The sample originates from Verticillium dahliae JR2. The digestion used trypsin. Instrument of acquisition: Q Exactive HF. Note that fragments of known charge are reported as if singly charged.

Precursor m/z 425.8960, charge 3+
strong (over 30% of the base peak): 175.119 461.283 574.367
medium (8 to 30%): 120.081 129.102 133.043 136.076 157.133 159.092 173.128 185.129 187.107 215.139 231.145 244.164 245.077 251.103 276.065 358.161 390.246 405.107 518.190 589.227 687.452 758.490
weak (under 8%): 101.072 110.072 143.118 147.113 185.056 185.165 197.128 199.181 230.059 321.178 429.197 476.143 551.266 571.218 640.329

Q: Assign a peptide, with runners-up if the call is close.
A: C[Carbamidomethyl]DEIAIIASKR (99%)

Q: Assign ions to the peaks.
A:
133.04  a1+
157.13  int. IA-CO
175.12  y1+
185.13  int. IA
231.15  y4++
245.08  int. DE
276.07  b2+
358.16  int. DEI
390.25  y3+
405.11  b3+
429.20  int. DEIA
461.28  y4+
518.19  b4+
571.22  b5-H2O+
574.37  y5+
589.23  b5+
687.45  y6+
758.49  y7+